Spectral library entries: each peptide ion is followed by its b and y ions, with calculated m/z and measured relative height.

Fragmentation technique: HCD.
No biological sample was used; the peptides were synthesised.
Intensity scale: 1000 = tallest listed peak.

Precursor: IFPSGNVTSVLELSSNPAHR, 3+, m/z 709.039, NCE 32
175.119  444 y1
261.160  624 b2
312.178  143 y2
480.268  553 y4
562.296  106 y10^2+
594.311  167 y5
681.343  391 y6
705.870  197 y13^2+
768.375  1000 y7
881.459  560 y8
884.453  296 y17^2+
932.979  966 y18^2+
1010.501  475 y9
1123.585  417 y10
1222.654  131 y11
1309.686  224 y12
1410.734  193 y13

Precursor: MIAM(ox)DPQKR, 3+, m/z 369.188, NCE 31
175.119  177 y1
245.132  31 b2
264.666  309 y4^2+
303.214  65 y2
322.180  40 y5^2+
395.697  137 y6^2+
431.216  302 y7^2+
431.272  87 y3
466.222  16 b8^2+
487.758  62 y8^2+
528.325  1000 y4
643.352  251 y5
790.388  71 y6
861.425  57 y7

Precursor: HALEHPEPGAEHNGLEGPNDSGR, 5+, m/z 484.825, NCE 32
175.119  121 y1
209.103  147 b2
217.603  11 y4^2+
226.119  17 b4^2+
232.140  211 y2
294.648  121 b5^2+
319.172  598 y3
322.187  37 b3
323.151  119 y6^2+
343.174  32 b6^2+
351.662  27 y7^2+
407.696  839 b7^2+
434.199  475 y4
435.871  100 b12^3+
451.230  176 b4
456.222  20 b8^2+
473.885  273 b13^3+
492.892  1000 b14^3+
520.251  31 b10^2+
530.587  212 b15^3+
548.242  388 y5
573.601  126 b16^3+
584.773  138 b11^2+
588.289  537 b5
592.608  240 b17^3+
645.295  51 y6
653.302  60 b12^2+
691.308  20 y13^2+
702.317  33 y7
710.324  26 b13^2+
730.326  8 b21^3+
738.834  48 b14^2+
795.376  13 b15^2+
814.384  106 b7
831.359  10 y8
1168.538  27 b11

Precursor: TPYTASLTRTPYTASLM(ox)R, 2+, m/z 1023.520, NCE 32
175.119  33 y1
199.108  5 b2
362.171  12 b3
463.219  7 b4
534.256  8 b5
806.404  3 b15^2+
835.420  3 b8
954.471  11 y8
991.521  1000 b9
1055.519  5 y9
1092.568  4 b10
1453.732  6 b13
1524.769  5 b14

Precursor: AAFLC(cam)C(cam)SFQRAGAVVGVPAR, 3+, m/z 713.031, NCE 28
143.081  45 b2
175.119  38 y1
290.150  244 b3
343.209  60 y3
403.234  79 b4
442.277  39 y4
499.299  252 y5
526.820  86 y11^2+
563.265  27 b5
590.849  88 y12^2+
598.367  201 y6
621.281  31 b10^2+
664.383  80 y13^2+
685.311  68 b12^2+
697.436  106 y7
707.899  154 y14^2+
720.829  87 b13^2+
768.473  31 y8
787.915  406 y15^2+
825.494  42 y9
867.930  1000 y16^2+
924.472  367 y17^2+
998.006  172 y18^2+

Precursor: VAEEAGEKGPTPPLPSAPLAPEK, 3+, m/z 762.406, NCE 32
147.113  163 y1
171.113  505 b2
187.108  25 y3^2+
276.155  68 y2
300.155  191 b3
327.695  22 y6^2+
373.208  1000 y3
429.198  107 b4
444.245  234 y4
455.256  444 y9^2+
500.235  66 b5
557.257  40 b6
560.324  28 y11^2+
583.788  54 b12^2+
608.850  677 y12^2+
632.314  35 b13^2+
654.382  538 y6
686.299  75 b7
725.419  147 y7
800.459  30 y16^2+
812.451  148 y8
871.416  122 b9
893.491  87 y18^2+
909.504  950 y9
929.009  42 y19^2+
993.531  49 y20^2+
1022.588  62 y10
1058.052  37 y21^2+
1069.516  223 b11
1093.571  29 y22^2+
1119.641  175 y11
1216.694  155 y12
1376.706  101 b14
1414.794  32 y14
1471.816  50 y15

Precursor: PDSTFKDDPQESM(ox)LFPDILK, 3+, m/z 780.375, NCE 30
147.113  240 y1
213.087  549 b2
260.197  250 y2
300.119  173 b3
373.281  149 y3
401.167  70 b4
453.696  69 b8^2+
488.308  37 y4
502.222  75 b9^2+
548.235  90 b5
566.251  145 b10^2+
585.361  1000 y5
630.773  160 b11^2+
674.289  99 b12^2+
676.330  84 b6
717.371  222 y12^2+
732.429  526 y6
747.806  98 b13^2+
791.357  81 b7
804.348  77 b14^2+
845.513  348 y7
896.445  73 y15^2+
906.384  517 b8
992.549  150 y8
1020.503  44 y17^2+
1064.019  113 y18^2+
1079.581  192 y9
1121.533  100 y19^2+
1131.495  77 b10
1208.623  148 y10
1260.538  82 b11
1347.570  45 b12
1433.734  64 y12

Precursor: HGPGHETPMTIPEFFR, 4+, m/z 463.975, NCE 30
175.119  135 y1
195.088  55 b2
292.140  14 b3
308.135  31 b6^2+
322.187  25 y2
348.179  663 y5^2+
358.659  259 b7^2+
407.186  167 b8^2+
469.256  350 y3
472.706  231 b9^2+
486.221  31 b5
523.230  111 b10^2+
598.298  316 y4
615.263  85 b6
695.351  1000 y5
716.311  306 b7
944.404  26 b9
1045.452  19 b10

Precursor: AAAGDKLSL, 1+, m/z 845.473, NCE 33
143.081  229 b2
214.119  191 b3
271.140  96 b4
386.167  576 b5
460.313  304 y4
514.262  383 b6
627.346  1000 b7
632.361  86 y6
703.398  82 y7
714.378  249 b8
774.436  46 y8

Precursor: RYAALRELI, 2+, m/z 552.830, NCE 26
132.102  734 y1
245.186  296 y2
366.219  590 b6^2+
430.741  781 b7^2+
487.283  864 b8^2+
530.330  257 y4
575.330  208 b5
785.488  329 y7
948.551  1000 y8